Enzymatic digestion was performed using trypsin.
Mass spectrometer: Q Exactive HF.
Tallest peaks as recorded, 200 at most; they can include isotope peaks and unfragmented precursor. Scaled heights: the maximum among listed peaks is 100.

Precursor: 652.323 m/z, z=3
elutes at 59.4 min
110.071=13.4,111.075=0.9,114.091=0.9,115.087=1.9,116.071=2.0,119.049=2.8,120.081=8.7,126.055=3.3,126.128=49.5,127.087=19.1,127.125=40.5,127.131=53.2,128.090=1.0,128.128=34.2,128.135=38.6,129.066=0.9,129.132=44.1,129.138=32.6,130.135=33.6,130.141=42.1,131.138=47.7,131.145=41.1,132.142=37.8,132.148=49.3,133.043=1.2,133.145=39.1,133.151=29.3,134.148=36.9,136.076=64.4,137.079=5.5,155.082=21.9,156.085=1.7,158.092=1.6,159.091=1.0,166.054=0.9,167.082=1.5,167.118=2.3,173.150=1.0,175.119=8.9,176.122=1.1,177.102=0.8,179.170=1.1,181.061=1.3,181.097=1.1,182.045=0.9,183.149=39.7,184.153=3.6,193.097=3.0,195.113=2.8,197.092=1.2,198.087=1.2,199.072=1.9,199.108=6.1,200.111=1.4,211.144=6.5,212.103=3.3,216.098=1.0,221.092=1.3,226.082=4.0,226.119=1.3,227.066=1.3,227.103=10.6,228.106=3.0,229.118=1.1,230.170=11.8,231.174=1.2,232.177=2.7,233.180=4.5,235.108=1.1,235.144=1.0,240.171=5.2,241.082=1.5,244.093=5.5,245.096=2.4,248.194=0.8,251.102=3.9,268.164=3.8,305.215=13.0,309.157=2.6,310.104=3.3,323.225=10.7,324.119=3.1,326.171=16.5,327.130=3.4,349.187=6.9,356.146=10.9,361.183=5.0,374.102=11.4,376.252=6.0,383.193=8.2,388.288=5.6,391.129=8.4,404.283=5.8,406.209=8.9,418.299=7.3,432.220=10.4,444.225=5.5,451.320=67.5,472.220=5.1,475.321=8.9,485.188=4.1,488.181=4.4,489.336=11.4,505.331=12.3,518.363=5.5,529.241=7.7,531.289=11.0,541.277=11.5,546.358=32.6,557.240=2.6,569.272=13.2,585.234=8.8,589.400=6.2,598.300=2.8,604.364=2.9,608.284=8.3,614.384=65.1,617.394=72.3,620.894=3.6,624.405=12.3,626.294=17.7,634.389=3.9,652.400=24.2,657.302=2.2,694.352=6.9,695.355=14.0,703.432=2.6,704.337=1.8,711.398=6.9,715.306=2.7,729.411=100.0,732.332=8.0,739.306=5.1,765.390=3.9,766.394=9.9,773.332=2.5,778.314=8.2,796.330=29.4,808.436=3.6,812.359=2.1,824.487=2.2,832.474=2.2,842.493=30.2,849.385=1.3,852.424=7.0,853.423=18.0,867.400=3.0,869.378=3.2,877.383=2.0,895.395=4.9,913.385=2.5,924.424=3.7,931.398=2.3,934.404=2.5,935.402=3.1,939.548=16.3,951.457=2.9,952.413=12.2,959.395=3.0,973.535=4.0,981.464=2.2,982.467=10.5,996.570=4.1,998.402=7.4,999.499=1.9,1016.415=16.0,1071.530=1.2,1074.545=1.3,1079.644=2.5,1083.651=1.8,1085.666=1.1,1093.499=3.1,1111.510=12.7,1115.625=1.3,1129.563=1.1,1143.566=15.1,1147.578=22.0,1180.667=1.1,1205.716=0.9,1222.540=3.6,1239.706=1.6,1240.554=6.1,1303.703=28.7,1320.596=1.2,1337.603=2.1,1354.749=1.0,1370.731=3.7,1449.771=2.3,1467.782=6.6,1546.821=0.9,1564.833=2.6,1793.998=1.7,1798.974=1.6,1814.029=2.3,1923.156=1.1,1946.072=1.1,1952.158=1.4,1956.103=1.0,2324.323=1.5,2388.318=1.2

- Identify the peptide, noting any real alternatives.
  QDM(+15.99)PPPGGYGPIDYK(+304.21)
Confidence: confident, 99%

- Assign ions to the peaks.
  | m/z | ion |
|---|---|
| 451.320 | y1 |
| 614.384 | y2 |
| 729.411 | y3 |
| 842.493 | y4 |
| 939.548 | y5 |
| 996.570 | y6 |
| 1370.731 | y10 |
| 1467.782 | y11 |
| 1564.833 | y12 |
| 244.093 | b2 |
| 391.129 | b3 |
| 488.181 | b4 |
| 585.234 | b5 |
| 739.306 | b7 |
| 796.330 | b8 |
| 959.395 | b9 |
| 1016.415 | b10 |
| 711.398 | y3-H2O |
| 824.487 | y4-H2O |
| 1449.771 | y11-H2O |
| 1546.821 | y12-H2O |
| 226.082 | b2-H2O |
| 227.066 | b2-NH3 |
| 327.130 | b3-CH4SO |
| 374.102 | b3-NH3 |
| 732.332 | b8-CH4SO |
| 778.314 | b8-H2O |
| 895.395 | b9-CH4SO |
| 952.413 | b10-CH4SO |
| 998.402 | b10-H2O |
| 216.098 | a2 |
| 557.240 | a5 |
| 931.398 | a9 |
| 212.103 | internal PGG |
| 268.164 | internal GPI |
| 309.157 | internal PPGG |
| 326.171 | internal PID |
| 349.187 | internal PPPG |
| 383.193 | internal GPID |
| 406.209 | internal PPPGG |
| 472.220 | internal PPGGY |
| 529.241 | internal PPGGYG |
| 569.272 | internal PPPGGY |
| 136.076 | imm(Y) |
| 305.215 | tag ion |
| 126.128 | reporter |
| 127.125 | reporter |
| 127.131 | reporter |
| 128.128 | reporter |
| 128.135 | reporter |
| 129.132 | reporter |
| 129.138 | reporter |
| 130.135 | reporter |
| 130.141 | reporter |
| 131.138 | reporter |
| 131.145 | reporter |
| 132.142 | reporter |
| 132.148 | reporter |
| 133.145 | reporter |
| 133.151 | reporter |
| 134.148 | reporter |
| 137.079 | imm(Y) 13C |

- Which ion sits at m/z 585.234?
  The ion b5 accounts for m/z 585.234: the first 5 residues (QDMPP), charge 1+.

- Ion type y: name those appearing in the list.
  y1, y2, y3, y4, y5, y6, y10, y11 and y12.